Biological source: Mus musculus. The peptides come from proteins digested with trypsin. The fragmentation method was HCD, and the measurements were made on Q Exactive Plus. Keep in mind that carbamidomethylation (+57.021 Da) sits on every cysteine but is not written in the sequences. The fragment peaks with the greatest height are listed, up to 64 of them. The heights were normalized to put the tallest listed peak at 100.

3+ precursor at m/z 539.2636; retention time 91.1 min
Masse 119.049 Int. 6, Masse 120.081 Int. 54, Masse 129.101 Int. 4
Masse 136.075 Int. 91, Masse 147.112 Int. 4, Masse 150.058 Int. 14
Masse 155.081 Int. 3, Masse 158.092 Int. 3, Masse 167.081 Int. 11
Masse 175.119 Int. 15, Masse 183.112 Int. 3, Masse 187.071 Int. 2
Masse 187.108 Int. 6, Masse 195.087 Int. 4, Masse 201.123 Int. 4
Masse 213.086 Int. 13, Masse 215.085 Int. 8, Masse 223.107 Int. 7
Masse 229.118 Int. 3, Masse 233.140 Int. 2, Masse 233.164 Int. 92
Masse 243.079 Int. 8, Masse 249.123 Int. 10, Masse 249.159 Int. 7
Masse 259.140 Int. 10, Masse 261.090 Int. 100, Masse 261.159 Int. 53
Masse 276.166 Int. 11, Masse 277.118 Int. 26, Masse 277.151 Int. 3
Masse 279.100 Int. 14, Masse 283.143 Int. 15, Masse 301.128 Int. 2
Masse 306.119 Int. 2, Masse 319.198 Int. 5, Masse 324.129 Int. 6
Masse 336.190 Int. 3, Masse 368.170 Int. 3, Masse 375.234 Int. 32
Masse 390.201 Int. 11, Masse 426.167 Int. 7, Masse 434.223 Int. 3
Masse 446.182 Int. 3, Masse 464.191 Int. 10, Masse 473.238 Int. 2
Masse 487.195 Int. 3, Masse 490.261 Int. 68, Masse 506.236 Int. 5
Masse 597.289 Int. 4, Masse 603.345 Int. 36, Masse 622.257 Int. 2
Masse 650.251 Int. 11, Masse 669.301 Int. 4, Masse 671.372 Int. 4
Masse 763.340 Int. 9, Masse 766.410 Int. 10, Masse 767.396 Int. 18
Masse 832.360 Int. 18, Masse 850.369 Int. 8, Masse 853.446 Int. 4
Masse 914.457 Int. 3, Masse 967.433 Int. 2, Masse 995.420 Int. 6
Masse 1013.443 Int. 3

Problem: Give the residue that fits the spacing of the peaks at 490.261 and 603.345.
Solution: That is a gap of 113.084, so it matches leucine or isoleucine (L/I) (residue mass 113.084).

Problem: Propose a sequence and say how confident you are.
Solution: {"YYHGELSYLN(+0.98)VTR": "almost certain, 99%"}

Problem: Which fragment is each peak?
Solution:
175.119	y1 +R
276.166	y2 +T
375.234	y3 +V
490.261	y4 +N(+0.98)
603.345	y5 +L
766.410	y6 +Y
853.446	y7 +S
464.191	b3 +YYH
650.251	b5 +GE
763.340	b6 +L
850.369	b7 +S
1013.443	b8 +Y
158.092	y1-NH3
259.140	y2-NH3
473.238	y4-NH3
446.182	b3-H2O
832.360	b7-H2O
995.420	b8-H2O
622.257	a5
306.119	int HGE-H2O
324.129	int HGE
487.195	int YHGE
136.075	imm(Y)